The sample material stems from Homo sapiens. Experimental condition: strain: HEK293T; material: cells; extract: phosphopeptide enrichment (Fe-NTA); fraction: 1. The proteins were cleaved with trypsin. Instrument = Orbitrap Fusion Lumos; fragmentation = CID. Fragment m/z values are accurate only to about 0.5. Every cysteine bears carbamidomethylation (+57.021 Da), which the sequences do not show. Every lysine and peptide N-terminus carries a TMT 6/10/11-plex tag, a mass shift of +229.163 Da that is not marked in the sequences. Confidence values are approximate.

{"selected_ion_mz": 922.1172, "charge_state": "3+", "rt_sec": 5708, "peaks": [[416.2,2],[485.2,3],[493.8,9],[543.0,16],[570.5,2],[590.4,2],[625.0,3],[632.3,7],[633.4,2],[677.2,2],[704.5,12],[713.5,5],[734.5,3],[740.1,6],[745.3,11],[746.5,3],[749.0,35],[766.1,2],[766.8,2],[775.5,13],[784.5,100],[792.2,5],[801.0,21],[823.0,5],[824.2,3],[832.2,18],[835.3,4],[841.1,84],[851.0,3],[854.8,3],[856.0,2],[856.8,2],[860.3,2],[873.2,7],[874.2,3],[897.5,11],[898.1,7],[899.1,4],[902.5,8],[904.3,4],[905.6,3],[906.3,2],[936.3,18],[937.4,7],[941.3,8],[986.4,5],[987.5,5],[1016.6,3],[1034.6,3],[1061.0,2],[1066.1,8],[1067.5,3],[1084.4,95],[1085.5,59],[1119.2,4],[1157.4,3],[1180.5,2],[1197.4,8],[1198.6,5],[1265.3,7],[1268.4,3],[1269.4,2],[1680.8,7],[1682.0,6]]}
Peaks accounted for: y10 = 1084.4 | y10 2+ = 543.0 | y11 +L = 1197.4 | y12 +A = 1268.4 | b2 +VS = 416.2 | b5 +SSS = 677.2 | b7 +GT = 835.3 | b8 +T = 936.3 | b14 2+ = 749.0 | b15 2+ +A = 784.5 | b16 +L = 1680.8 | b16 2+ = 841.1 | y8-H3PO4 = 792.2 | y10-H3PO4 = 986.4 | y10-H3PO4 2+ = 493.8 | b13-H2O 2+ = 704.5 | b15-H2O 2+ = 775.5 | b8 M+1 = 937.4 | y10 M+1 = 1085.5 | y12 M+1 = 1269.4 | b16 M+1 = 1682.0
First choice: VSSSSGTTPFSSAAALPPGSYAS(+79.97)LGR
Probability correct: 85%
Next best: VSSSSGTTPFSSAAALPPGS(+79.97)YASLGR (confidence 10%)
These differ only in where the modification sits.
Elemental formula: C114[13C]4H188N30[15N]O43P
Calculated mass: 2763.3319 Da
Share of listed intensity explained: 70%
Bonds covered: 7 of 25
Source protein: CLIP-associating protein 1 (CLASP1, Q7Z460)
Protein's organism: Homo sapiens
Neutral mass: 2763.330 Da